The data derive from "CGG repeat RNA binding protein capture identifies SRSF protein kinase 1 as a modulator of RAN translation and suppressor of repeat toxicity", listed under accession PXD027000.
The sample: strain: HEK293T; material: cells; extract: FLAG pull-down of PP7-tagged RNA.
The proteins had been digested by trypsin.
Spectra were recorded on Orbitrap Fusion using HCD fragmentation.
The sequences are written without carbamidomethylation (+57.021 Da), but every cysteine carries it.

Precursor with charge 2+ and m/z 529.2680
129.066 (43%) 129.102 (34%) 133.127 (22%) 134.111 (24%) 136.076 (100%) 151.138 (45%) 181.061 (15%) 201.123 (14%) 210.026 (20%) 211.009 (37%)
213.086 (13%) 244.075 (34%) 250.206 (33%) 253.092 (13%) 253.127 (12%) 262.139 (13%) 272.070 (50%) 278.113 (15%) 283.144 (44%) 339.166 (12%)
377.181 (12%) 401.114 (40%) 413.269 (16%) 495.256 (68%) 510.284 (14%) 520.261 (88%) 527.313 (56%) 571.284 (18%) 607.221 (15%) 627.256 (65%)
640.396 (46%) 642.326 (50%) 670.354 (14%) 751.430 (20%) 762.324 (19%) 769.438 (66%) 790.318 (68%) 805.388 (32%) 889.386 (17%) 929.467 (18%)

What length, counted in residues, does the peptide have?
8 residues.

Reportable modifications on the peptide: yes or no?
Yes, it is modified: a SILAC label on K8.

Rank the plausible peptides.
{"QCEINYVK(+4)": "firm"}

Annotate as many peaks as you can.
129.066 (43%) [?] 129.102 (34%) [?] 133.127 (22%) [y1-H2O+] 134.111 (24%) [y1-NH3+] 136.076 (100%) [immonium Y] 151.138 (45%) [y1+] 181.061 (15%) [?] 201.123 (14%) [?] 210.026 (20%) [?] 211.009 (37%) [?]
213.086 (13%) [?] 244.075 (34%) [?] 250.206 (33%) [y2+] 253.092 (13%) [?] 253.127 (12%) [?] 262.139 (13%) [?] 272.070 (50%) [b2-NH3+] 278.113 (15%) [int(NY)] 283.144 (44%) [?] 339.166 (12%) [?]
377.181 (12%) [int(NYV)] 401.114 (40%) [b3-NH3+] 413.269 (16%) [y3+] 495.256 (68%) [?] 510.284 (14%) [y4-NH3+] 520.261 (88%) [parent-H2O++] 527.313 (56%) [y4+] 571.284 (18%) [?] 607.221 (15%) [?] 627.256 (65%) [b5-H2O+]
640.396 (46%) [y5+] 642.326 (50%) [?] 670.354 (14%) [?] 751.430 (20%) [y6-H2O+] 762.324 (19%) [?] 769.438 (66%) [y6+] 790.318 (68%) [b6-H2O+] 805.388 (32%) [?] 889.386 (17%) [b7-H2O+] 929.467 (18%) [y7+]

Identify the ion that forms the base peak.
The signal at m/z 136.076 is annotated immonium Y: the immonium ion of tyrosine.

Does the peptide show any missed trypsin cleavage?
No site was missed.